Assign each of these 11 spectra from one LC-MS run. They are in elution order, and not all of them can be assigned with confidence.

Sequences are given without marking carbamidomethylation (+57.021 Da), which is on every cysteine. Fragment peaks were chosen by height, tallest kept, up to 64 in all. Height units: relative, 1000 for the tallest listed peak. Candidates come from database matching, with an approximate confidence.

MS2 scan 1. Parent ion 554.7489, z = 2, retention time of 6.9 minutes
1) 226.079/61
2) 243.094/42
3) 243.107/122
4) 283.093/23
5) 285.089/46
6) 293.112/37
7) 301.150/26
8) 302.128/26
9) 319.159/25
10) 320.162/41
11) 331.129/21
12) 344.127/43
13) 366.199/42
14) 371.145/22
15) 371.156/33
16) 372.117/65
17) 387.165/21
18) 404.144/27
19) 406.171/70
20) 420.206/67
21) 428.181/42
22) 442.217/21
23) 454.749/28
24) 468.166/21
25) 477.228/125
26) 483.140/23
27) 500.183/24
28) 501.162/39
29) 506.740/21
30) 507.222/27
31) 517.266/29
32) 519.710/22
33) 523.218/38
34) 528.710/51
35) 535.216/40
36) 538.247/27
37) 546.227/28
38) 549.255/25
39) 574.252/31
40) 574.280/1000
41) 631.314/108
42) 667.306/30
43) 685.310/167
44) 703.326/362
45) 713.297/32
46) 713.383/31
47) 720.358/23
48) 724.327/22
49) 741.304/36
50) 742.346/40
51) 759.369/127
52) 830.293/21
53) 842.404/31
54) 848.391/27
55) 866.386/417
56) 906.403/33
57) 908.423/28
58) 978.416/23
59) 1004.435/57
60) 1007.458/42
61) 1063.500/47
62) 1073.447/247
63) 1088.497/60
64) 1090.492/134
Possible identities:
1. MAM(+15.99)QNLNDR: 0.55
2. M(+15.99)AMQNLNDR: 0.10
3. none of these: 0.35
Same sequence; the site is what is uncertain.
Identified fragments for the first candidate: y4 = 517.27 | y5 = 631.31 | y6 = 759.37 | y7 = 906.40 | y3-NH3 = 387.17 | y6-NH3 = 742.35 | p-NH3++ = 546.23

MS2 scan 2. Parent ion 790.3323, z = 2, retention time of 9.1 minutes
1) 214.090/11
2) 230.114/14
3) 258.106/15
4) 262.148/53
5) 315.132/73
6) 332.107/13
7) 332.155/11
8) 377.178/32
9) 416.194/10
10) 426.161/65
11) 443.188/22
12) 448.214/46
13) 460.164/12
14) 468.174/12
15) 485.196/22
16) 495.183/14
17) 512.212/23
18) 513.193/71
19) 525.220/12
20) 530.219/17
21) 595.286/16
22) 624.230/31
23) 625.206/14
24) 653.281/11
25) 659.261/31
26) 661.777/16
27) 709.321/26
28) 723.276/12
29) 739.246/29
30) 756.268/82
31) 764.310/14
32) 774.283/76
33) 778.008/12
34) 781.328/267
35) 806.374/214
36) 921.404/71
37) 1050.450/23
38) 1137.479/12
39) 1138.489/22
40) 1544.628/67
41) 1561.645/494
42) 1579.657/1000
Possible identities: unknown

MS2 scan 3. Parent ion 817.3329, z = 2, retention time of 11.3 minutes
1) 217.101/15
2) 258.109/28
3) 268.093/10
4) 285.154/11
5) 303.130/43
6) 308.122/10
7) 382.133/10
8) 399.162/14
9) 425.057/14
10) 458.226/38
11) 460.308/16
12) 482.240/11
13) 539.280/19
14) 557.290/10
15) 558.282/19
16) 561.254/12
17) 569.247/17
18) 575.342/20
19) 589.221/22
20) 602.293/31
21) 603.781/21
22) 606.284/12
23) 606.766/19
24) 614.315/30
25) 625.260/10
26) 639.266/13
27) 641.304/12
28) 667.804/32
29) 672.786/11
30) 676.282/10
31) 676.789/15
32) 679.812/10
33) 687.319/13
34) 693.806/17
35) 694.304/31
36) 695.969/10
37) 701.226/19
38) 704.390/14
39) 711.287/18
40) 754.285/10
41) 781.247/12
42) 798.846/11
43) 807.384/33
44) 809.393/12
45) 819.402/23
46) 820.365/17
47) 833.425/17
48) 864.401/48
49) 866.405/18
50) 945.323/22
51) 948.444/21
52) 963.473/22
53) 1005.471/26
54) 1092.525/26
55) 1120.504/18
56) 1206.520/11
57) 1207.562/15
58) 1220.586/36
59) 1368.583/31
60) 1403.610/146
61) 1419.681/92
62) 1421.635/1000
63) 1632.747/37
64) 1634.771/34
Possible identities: none found

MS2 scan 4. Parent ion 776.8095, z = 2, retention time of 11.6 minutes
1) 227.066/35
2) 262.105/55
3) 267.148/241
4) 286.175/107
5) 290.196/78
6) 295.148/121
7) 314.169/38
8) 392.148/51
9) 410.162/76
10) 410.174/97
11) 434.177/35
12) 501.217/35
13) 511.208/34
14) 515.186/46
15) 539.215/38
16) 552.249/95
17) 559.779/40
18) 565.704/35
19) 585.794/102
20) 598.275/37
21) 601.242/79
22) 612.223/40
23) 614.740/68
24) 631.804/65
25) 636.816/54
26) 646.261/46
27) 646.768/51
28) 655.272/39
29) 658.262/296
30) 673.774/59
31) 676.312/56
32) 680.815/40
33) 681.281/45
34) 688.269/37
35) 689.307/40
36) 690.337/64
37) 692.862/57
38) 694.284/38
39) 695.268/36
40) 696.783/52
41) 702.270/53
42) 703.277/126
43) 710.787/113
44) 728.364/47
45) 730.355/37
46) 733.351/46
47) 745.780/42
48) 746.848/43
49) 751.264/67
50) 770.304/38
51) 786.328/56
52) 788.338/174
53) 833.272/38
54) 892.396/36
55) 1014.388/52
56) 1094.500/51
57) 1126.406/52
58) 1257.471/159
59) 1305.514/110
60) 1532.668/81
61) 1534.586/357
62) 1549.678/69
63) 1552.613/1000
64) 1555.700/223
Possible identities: no peptide assigned

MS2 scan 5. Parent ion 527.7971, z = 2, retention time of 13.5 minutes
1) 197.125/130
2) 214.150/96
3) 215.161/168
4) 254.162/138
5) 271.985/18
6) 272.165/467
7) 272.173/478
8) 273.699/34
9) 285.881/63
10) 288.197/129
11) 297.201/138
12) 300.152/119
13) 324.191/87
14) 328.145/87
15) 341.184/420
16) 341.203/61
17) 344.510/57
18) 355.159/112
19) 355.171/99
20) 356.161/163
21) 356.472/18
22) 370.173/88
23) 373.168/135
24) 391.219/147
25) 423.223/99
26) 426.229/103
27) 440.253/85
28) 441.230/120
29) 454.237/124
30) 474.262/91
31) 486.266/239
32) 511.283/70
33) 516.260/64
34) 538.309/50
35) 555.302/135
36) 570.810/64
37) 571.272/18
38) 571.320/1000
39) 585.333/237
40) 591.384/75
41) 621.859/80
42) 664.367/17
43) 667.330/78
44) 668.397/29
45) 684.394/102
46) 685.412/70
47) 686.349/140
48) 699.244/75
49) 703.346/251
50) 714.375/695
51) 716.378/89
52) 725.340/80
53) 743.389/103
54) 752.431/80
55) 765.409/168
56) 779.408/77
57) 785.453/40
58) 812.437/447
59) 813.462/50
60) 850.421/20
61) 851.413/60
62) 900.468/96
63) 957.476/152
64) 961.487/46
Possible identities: no peptide assigned

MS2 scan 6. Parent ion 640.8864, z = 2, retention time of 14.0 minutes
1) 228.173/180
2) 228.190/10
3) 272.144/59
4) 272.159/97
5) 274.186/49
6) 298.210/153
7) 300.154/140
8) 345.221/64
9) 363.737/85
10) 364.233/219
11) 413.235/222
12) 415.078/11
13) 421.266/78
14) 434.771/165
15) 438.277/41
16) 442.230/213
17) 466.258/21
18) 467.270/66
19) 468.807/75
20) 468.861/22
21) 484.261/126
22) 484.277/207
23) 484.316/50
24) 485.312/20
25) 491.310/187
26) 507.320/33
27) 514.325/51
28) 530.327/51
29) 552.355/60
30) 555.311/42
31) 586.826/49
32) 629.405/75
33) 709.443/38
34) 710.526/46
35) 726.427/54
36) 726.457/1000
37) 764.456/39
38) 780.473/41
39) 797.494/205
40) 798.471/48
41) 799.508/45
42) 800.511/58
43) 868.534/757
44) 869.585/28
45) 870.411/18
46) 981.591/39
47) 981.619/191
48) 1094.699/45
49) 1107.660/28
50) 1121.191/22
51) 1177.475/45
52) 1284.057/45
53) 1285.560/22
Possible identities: unidentified

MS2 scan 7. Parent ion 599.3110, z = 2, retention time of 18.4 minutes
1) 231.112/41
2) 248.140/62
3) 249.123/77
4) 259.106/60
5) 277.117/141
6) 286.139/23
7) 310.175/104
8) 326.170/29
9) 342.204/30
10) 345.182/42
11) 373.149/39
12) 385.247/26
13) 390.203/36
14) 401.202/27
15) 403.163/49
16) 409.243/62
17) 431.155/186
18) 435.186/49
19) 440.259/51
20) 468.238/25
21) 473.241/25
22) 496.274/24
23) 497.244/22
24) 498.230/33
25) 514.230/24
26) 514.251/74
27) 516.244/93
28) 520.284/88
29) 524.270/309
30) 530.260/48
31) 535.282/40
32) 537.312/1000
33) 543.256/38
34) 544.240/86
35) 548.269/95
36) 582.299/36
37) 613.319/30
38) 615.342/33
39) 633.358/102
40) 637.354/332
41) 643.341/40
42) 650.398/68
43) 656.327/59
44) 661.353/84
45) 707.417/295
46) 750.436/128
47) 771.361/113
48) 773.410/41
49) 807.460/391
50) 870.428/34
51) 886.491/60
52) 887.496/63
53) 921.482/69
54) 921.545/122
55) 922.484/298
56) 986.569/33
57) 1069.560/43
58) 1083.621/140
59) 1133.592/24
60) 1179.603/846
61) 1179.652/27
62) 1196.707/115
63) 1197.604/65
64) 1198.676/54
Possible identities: unknown

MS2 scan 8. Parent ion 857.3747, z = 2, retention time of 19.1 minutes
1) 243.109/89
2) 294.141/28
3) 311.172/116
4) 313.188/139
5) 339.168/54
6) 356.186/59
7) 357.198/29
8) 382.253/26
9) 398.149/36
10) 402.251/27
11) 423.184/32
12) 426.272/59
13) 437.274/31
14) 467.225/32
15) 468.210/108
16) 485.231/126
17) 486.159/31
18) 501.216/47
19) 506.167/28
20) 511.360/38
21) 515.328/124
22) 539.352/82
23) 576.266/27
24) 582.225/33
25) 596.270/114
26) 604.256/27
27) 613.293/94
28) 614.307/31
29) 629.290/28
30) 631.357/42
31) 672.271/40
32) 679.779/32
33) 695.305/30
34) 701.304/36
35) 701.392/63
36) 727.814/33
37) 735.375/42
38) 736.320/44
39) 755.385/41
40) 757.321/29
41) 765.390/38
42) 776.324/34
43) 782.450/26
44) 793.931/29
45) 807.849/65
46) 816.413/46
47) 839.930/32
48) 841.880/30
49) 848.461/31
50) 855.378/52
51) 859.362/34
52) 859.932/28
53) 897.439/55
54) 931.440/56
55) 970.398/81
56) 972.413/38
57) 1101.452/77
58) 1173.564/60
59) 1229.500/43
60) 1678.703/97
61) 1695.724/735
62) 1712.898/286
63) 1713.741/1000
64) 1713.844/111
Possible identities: not identified

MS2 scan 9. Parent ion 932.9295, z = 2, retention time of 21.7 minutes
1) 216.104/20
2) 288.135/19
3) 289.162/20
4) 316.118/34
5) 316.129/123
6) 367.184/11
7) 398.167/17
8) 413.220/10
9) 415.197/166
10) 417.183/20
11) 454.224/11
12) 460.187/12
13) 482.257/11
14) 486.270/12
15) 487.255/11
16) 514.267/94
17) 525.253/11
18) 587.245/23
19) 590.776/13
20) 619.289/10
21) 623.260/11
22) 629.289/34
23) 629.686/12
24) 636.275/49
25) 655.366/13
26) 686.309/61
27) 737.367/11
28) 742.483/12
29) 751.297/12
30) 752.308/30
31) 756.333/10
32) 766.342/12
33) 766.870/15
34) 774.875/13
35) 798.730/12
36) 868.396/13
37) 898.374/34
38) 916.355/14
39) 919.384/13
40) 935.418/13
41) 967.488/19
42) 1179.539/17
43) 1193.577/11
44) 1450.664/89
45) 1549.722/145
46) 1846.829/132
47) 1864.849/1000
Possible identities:
1. WEVVNGPLAFDSMENR selected as M+1: 0.85
2. none of these: 0.15
Chemical formula: C82H122N22O26S
Bonds covered: 8 of 15
Identified fragments: y2 = 289.16 | y5 = 636.28 | y6 = 751.30 | y7 = 898.37 | y10 = 1179.54 | y14++ = 774.88 | b2 = 316.13 | b3 = 415.20 | b4 = 514.27 | a2 = 288.14 | a4 = 486.27

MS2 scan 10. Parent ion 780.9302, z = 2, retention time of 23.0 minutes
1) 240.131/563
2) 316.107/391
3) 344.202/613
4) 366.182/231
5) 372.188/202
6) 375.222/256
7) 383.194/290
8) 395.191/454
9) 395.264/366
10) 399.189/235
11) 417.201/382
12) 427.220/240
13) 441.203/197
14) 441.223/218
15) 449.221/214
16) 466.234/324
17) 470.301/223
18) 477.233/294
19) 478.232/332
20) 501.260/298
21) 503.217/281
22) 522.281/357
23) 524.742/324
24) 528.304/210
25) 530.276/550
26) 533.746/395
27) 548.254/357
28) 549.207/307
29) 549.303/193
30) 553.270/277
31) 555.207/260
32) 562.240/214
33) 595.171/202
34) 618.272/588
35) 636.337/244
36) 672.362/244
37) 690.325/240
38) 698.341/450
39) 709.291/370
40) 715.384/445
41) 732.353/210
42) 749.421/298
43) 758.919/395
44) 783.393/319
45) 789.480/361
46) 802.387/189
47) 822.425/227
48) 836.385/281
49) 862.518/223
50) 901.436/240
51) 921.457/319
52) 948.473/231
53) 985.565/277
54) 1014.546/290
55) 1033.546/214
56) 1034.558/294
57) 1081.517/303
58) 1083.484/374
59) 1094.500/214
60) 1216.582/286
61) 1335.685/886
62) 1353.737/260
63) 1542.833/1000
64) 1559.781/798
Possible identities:
1. LLSVDGNLLNFEVK: 0.75
2. none of these: 0.25
Identified fragments: y3 = 375.22 | y5 = 636.34 | y6 = 749.42 | b5 = 528.30 | y13-H2O++ = 715.38 | b4-H2O = 395.26

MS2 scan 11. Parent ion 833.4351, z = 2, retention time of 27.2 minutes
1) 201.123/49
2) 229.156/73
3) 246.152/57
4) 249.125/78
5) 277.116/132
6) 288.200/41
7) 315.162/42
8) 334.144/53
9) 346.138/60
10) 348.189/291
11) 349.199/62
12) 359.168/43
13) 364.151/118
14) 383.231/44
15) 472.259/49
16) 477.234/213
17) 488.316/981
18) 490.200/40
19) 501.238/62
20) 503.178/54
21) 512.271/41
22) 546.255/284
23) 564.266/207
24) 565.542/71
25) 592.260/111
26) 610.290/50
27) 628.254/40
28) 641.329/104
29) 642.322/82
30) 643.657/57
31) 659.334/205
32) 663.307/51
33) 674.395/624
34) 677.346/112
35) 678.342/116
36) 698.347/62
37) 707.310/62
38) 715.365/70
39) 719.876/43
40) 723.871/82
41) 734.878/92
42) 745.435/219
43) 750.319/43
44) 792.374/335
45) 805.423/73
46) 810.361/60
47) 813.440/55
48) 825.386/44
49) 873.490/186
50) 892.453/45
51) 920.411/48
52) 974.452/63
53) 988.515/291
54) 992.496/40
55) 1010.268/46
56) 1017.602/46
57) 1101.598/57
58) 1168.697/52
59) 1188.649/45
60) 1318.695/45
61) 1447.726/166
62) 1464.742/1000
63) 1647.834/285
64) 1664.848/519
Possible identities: unidentified

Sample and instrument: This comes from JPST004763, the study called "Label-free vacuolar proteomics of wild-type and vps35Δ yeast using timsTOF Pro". The sample originates from Saccharomyces cerevisiae. Vacuoles were isolated from wild-type and vps35 deletion Saccharomyces cerevisiae grown to stationary phase and analysed by label-free proteomics. The aim was to identify retromer cargoes that accumulate in vacuoles when the retromer subunit Vps35 is missing. Isolated vacuoles digested with the iST kit; label-free DDA-PASEF on a timsTOF Pro; searched against UniProt yeast with PEAKS Studio X at 1% FDR. Sample conditions: strain: BY4741; material: isolated vacuoles; genotype: vps35 deletion; time: stationary phase. Digest: trypsin. Spectra from timsTOF Pro.